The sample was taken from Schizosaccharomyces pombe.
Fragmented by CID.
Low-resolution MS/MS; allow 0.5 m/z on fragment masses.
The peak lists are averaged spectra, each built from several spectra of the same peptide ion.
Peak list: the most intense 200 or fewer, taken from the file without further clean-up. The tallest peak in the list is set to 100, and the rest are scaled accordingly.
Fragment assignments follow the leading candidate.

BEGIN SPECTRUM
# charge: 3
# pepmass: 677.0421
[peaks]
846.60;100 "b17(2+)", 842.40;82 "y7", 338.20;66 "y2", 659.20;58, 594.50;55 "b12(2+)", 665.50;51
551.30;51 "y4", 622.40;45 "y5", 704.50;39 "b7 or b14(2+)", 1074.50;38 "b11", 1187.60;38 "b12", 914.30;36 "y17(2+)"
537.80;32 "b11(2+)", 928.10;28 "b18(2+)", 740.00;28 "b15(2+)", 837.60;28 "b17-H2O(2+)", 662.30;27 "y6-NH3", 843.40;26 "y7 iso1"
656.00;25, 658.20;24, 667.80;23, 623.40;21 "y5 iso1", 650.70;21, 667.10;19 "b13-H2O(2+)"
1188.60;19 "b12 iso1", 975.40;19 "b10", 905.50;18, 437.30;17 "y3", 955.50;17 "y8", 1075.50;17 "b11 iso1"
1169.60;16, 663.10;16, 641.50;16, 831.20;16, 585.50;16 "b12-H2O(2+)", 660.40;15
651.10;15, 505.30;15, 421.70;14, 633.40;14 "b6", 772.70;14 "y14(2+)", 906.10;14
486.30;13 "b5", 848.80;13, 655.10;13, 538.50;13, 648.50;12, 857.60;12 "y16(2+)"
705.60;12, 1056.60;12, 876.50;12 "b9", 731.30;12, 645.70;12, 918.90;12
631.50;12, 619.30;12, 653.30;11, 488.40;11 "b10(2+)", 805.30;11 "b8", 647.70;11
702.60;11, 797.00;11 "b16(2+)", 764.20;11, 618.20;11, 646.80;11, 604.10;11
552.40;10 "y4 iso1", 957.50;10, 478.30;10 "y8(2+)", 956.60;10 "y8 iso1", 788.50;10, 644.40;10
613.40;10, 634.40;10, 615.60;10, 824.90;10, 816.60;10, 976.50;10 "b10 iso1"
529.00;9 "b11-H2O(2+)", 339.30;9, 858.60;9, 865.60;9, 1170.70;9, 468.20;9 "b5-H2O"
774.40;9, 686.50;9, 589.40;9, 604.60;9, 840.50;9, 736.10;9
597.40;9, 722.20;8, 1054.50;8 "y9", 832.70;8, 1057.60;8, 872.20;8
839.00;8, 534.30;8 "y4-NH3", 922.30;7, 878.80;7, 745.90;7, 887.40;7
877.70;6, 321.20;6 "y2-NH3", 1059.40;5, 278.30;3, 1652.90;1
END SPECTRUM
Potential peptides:
#1 TTLGLFATAVVLYGANVYR	0.99
Modified residues: none
Calculated mass: 2028.1044 Da
Bonds covered: 14 of 18
Protein: Probable NADH-ubiquinone oxidoreductase C3A11.07, mitochondrial (SPAC3A11.07, O14121)
Organism: Schizosaccharomyces pombe